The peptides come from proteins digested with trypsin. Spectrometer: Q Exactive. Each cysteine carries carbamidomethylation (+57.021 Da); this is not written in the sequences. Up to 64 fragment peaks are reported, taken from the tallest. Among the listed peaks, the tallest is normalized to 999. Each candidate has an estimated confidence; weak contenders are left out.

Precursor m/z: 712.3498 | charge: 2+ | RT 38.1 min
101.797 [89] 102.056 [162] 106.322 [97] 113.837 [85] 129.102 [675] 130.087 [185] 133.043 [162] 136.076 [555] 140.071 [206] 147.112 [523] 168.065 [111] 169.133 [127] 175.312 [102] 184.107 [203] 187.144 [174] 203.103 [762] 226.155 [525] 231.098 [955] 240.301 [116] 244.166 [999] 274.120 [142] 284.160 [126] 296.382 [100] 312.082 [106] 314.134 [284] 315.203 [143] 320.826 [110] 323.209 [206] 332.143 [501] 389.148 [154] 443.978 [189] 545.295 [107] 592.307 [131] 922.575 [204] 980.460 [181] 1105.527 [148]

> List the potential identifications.
#1 TETLCVQGGYAPK - 99%

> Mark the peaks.
immonium E 102.056
y1-H2O 129.102
y1-NH3 130.087
immonium C(cam) 133.043
immonium Y 136.076
y1 147.112
a2 203.103
y2-H2O 226.155
b2 231.098
y2 244.166
int. LC 274.120
b3-H2O 314.134
y3 315.203
b3 332.143
y6 592.307

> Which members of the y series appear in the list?
y1, y2, y3 and y6.

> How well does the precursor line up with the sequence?
Compared with the calculated m/z (712.3479), the error amounts to +2.6 ppm.

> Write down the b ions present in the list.
b2 and b3.

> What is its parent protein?
Cys/Met metabolism PLP-dependent enzyme (Modular protein) (FUT82_05550, A0A0B7GZS7, Treponema phagedenis), residues 9 to 21.